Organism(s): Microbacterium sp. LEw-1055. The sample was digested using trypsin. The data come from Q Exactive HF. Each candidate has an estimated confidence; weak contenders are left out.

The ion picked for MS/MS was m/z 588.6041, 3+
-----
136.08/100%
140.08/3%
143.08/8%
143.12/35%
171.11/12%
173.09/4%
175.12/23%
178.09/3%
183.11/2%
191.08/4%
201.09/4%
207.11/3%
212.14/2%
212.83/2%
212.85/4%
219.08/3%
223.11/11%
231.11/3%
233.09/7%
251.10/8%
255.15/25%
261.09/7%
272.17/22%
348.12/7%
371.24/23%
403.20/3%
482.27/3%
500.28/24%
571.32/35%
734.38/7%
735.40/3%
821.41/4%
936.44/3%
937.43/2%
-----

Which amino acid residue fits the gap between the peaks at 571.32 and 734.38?
Between the peaks lies a gap of 163.06, matching tyrosine (Y), for which the residue mass is 163.06.

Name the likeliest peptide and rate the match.
#1 AVYSMEFDSYAEVPR, probability 99%

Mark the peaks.
136.08: immonium Y | 143.12: a2 | 171.11: b2 | 173.09: internal AE-CO | 175.12: y1 | 191.08: internal SM-CO | 201.09: internal AE | 219.08: internal SM | 223.11: internal YS-CO | 233.09: internal ME-CO | 251.10: internal YS | 255.15: y2-NH3 | 261.09: internal ME | 272.17: y2 | 348.12: internal SME | 371.24: y3 | 403.20: b4-H2O | 482.27: y4-H2O | 500.28: y4 | 571.32: y5 | 734.38: y6 | 821.41: y7 | 936.44: y8

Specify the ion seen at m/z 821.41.
At m/z 821.41: y7, corresponding to the last 7 residues (SYAEVPR), charge 1+.

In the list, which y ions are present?
y1, y2, y3, y4, y5, y6, y7 and y8.

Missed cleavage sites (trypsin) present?
No, none.

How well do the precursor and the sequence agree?
Calc. m/z 588.6030, error +1.8 ppm.